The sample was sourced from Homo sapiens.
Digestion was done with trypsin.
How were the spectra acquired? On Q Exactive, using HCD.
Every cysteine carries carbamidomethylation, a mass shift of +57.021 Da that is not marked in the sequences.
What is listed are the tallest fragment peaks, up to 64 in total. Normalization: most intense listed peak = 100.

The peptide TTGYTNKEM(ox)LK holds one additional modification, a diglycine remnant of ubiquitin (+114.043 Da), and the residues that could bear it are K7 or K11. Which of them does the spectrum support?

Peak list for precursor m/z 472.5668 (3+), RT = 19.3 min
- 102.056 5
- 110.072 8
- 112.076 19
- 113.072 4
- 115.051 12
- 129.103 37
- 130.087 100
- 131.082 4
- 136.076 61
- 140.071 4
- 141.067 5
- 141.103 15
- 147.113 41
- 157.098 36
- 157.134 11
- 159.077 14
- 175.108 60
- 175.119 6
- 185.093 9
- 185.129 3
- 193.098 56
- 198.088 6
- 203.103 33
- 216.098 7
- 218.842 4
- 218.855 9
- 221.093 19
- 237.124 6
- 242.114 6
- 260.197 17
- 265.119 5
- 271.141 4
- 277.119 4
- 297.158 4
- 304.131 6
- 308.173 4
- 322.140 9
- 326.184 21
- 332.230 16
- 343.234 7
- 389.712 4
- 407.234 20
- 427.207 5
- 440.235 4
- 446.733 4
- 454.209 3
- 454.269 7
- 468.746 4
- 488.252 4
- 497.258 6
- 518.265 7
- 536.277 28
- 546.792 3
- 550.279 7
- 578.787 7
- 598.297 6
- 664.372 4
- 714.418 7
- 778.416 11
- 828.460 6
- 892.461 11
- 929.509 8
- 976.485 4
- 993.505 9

It sits on K7: TTGYTNK(gg)EM(ox)LK. There is a fit between y1 at 147.113, y3 at 407.234 and y4 at 536.277 and K7, and none between y1 at 147.113, y3 at 407.234 and y4 at 536.277 and K11.

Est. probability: 0.99
Ion assignments: 102.056 [E immonium], 129.103 [y1-H2O], 130.087 [y1-NH3], 131.082 [internal TG-CO], 136.076 [Y immonium], 141.067 [internal TG-H2O], 147.113 [y1], 159.077 [internal TG], 175.108 [a2], 185.093 [b2-H2O], 193.098 [internal GY-CO], 198.088 [internal TN-H2O], 203.103 [b2], 216.098 [internal TN], 221.093 [internal GY], 237.124 [internal YT-CO], 242.114 [b3-H2O], 260.197 [y2], 265.119 [internal YT], 304.131 [internal TGY-H2O], 322.140 [internal TGY], 343.234 [y3-CH4SO], 389.712 [y5^2+], 407.234 [y3], 446.733 [y6^2+], 488.252 [y7-H2O^2+], 497.258 [y7^2+], 518.265 [y4-H2O], 536.277 [y4], 546.792 [y8-CH4SO^2+], 578.787 [y8^2+], 598.297 [y9-H2O^2+], 714.418 [y5-CH4SO], 778.416 [y5], 828.460 [y6-CH4SO], 892.461 [y6], 929.509 [y7-CH4SO], 976.485 [y7-NH3], 993.505 [y7]